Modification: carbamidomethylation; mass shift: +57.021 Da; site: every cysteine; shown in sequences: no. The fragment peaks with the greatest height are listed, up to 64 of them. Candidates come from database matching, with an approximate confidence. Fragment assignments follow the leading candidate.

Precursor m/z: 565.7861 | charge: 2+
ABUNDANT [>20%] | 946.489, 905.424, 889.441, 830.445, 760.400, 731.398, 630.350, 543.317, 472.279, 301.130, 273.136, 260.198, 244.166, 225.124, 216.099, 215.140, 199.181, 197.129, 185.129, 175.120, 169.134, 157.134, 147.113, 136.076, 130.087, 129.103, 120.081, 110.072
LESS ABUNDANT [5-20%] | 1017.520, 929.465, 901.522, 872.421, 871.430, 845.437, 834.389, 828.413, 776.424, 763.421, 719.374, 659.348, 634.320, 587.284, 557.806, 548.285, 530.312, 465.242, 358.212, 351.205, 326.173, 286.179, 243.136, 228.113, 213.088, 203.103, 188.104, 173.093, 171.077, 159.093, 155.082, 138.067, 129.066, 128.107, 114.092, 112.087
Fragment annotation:
110.072	H immonium
120.081	F immonium
129.103	y1-H2O
130.087	y1-NH3
136.076	Y immonium
147.113	y1
244.166	y2
273.136	a2
301.130	b2
358.212	y3
587.284	int. PVFEN
634.320	y5
830.445	y7
Ranking:
  HYPVFENPK (near certain, 99%)
Molecular formula: C54H75N13O14
Monoisotopic mass: 1129.5556 Da
Precursor mass error: +1.8 ppm
Intensity explained: 33%
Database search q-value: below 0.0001
From protein: Double-stranded RNA-specific adenosine deaminase (ADAR, P55265)
Species: Homo sapiens
Observed mass: 1129.558 Da

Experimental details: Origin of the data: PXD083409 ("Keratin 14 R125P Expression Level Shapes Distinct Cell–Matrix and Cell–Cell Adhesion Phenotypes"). In terms of species, the sample is from Homo sapiens. The sample: material: integrin adhesion complexes from keratinocytes; time: 72 h culture; extract: DTBP-crosslinked integrin adhesion complex isolation, in-gel trypsin digestion. The digesting enzyme was trypsin. Which instrument? Q Exactive HF.